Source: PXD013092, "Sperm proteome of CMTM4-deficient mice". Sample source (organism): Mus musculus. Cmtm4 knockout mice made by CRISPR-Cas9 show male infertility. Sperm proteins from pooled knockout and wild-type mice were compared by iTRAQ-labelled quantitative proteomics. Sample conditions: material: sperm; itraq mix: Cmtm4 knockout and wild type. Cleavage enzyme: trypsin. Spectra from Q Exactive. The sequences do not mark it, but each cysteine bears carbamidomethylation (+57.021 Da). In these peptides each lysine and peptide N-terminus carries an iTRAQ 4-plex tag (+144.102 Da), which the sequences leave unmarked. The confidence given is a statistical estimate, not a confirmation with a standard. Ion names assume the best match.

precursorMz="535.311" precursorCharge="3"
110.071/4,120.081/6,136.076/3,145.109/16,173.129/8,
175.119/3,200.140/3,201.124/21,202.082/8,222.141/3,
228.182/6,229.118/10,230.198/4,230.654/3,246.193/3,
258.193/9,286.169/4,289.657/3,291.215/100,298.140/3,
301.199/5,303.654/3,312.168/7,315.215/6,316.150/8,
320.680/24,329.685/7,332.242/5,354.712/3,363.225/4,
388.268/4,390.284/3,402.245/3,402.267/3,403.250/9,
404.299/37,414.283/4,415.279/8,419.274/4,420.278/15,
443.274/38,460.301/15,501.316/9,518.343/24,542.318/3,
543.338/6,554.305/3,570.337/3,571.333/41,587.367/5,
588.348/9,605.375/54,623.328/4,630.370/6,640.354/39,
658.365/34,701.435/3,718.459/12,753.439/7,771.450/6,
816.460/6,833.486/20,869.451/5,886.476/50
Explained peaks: y1 +K = 291.22, y2 +I = 404.30, y3 +N = 518.34, y4 +S = 605.38, y5 +I = 718.46, y6 +D = 833.49, b1 +L = 258.19, b2 +G = 315.22, b3 +Q = 443.27, b4 +Q = 571.33, b5 +S = 658.37, b6 +I = 771.45, b7 +D = 886.48, y3-17 = 501.32, y4-18 = 587.37, y4-17 = 588.35, y5-17 = 701.44, y6-17 = 816.46, b4-17 = 554.31, b5-18 = 640.35, b6-18 = 753.44, b7-17 = 869.45, a1 = 230.20, a3 = 415.28, a4 = 543.34, a5 = 630.37, int. SI-28 = 173.13, int. SI = 201.12, int. SN = 202.08, int. ID = 229.12, int. SID-18 = 298.14, int. SID = 316.15, tag ion = 145.11
Shortlist:
1. LGQQSIDISNIK	near certain
Modifications: only the fixed ones
Formula: C64[13C]6H122N18[15N]2O22
Theoretical neutral mass: 1602.9185 Da
Share of listed intensity explained: 78%
From protein: glycerol kinase (Gykl1, Q8C635)
Position in protein: 75-86
Protein's organism: Mus musculus
Residues whose order the peaks leave open: none